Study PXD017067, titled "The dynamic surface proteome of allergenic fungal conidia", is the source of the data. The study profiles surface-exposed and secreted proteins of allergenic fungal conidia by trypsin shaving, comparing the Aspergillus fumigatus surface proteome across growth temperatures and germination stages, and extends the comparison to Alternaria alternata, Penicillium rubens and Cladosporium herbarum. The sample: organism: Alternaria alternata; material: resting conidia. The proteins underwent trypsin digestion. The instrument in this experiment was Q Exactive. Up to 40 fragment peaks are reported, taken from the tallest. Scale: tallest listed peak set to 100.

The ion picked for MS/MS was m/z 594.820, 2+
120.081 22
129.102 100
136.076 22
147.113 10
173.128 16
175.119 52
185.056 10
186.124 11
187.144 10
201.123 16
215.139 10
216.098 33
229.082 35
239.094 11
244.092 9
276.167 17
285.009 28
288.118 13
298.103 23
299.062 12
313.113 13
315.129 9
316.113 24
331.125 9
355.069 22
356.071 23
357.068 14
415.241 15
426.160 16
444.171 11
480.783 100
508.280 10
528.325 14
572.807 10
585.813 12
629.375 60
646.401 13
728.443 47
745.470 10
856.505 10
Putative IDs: {"(ac)-ADSQVTLRTR": 0.99}
Modifications: acetylation on the N-terminus
Calculated monoisotopic mass: 1187.6258 Da
Intensity explained: 64%
Fragment annotation: VT-CO internal (173.128), y1 (175.119), TL-CO internal (187.144), VT internal (201.123), TL internal (215.139), SQ internal (216.098), b2 (229.082), y2 (276.167), a3 (288.118), b3-H2O (298.103), DSQ-H2O internal (313.113), b3 (316.113), DSQ internal (331.125), y3-NH3 (415.241), b4-H2O (426.160), b4 (444.171), y8++ (480.783), y4-NH3 (528.325), prec-H2O++ (585.813), y5-NH3 (629.375), y5 (646.401), y6-NH3 (728.443), y6 (745.470), y7-NH3 (856.505)